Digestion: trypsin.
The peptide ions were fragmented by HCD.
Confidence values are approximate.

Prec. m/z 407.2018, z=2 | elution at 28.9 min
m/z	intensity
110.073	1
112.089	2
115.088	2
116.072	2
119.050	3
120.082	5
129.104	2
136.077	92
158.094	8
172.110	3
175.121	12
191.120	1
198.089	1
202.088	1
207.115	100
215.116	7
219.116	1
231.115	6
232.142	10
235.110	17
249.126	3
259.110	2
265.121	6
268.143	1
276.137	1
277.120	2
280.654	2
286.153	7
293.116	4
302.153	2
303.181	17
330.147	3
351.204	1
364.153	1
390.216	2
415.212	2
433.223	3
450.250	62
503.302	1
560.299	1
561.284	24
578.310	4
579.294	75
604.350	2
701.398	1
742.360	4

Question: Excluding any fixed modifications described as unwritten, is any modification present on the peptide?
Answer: Yes (deamidation on Q3).

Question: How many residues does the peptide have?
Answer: Peptide length = 7 residues.

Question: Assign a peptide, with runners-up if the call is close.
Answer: AYQ(deam)FAGR (prob. 99%)

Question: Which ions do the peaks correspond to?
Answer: {"175.12": "y1", "232.14": "y2", "303.18": "y3", "450.25": "y4", "579.29": "y5", "742.36": "y6", "235.11": "b2", "364.15": "b3", "158.09": "y1-NH3", "215.12": "y2-NH3", "286.15": "y3-NH3", "433.22": "y4-NH3", "207.12": "a2", "191.12": "FA-CO internal", "219.12": "FA internal", "249.13": "Q(deam)F-CO internal", "265.12": "YQ(deam)-CO internal", "276.14": "FAG internal", "277.12": "Q(deam)F internal", "293.12": "YQ(deam) internal", "112.09": "imm(R-NH3)", "120.08": "imm(F)", "136.08": "imm(Y)"}

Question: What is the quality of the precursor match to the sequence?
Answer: Calculated m/z: 407.1981; error: +9.0 ppm.

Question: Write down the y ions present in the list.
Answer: y1, y2, y3, y4, y5 and y6.

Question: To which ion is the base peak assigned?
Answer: The peak at m/z 207.115 is the ion a2, which here means the first 2 residues (AY), charge 1+, minus CO.

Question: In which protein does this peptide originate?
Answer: ER membrane protein complex subunit 2 (EMC2, Q15006), residues 267 to 273.